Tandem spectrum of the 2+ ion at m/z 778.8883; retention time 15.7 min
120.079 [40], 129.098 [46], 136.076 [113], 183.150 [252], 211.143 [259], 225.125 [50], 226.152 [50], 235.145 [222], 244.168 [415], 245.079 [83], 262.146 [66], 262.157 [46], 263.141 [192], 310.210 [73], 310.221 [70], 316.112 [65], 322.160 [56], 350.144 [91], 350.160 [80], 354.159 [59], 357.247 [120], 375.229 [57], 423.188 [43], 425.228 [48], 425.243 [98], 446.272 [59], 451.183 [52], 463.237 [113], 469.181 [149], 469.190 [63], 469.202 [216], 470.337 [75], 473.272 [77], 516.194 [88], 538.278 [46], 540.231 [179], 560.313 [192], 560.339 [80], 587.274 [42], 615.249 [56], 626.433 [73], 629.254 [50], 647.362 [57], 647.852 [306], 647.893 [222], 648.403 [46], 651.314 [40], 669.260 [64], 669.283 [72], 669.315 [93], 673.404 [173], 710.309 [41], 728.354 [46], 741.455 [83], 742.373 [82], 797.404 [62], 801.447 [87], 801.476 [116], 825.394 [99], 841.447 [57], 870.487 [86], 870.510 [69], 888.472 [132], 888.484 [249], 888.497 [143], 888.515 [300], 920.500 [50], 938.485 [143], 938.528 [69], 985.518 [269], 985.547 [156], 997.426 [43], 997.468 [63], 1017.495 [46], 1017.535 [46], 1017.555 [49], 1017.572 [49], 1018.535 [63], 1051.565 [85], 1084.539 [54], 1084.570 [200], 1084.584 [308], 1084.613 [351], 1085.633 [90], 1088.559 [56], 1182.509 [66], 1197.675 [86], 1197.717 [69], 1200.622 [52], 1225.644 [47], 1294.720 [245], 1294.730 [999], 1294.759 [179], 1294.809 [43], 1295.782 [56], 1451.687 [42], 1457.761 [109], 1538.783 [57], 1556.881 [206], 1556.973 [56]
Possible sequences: {"(-17.03)-QLEDAESQINALSR": "90%"}
Calculated mass: 1555.7478 Da | Cleavages seen: 10 of 13 | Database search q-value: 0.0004 | Neutral mass: 1555.762 Da | Order not shown by the fragments: Q1-L2, E3-D4, S13-R14
Fragment assignments: 225.13: b2, 262.15: y2, 375.23: y3, 446.27: y4, 451.18: b4-H2O, 469.19: b4, 540.23: b5, 560.31: y5, 669.28: b6, 673.40: y6, 801.45: y7, 870.49: y8-H2O, 888.48: y8, 1017.54: y9, 1088.56: y10, 1182.51: b11

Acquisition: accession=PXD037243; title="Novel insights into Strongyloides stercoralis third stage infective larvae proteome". The sample comes from Strongyloides stercoralis. The study characterises the proteome of Strongyloides stercoralis infective third-stage larvae (iL3) cultured from the stool of an infected person. Identified proteins were annotated by GO and InterPro terms and screened for low homology and predicted B-cell epitopes to propose serodiagnostic candidates. There is no comparison between conditions. Sample conditions: material: infective third-stage larvae (iL3); time: 3 days agar plate culture; extract: RapiGest SF in TEAB lysate, tryptic digest. The proteins were cleaved with trypsin. For these measurements the instrument was TripleTOF 5600.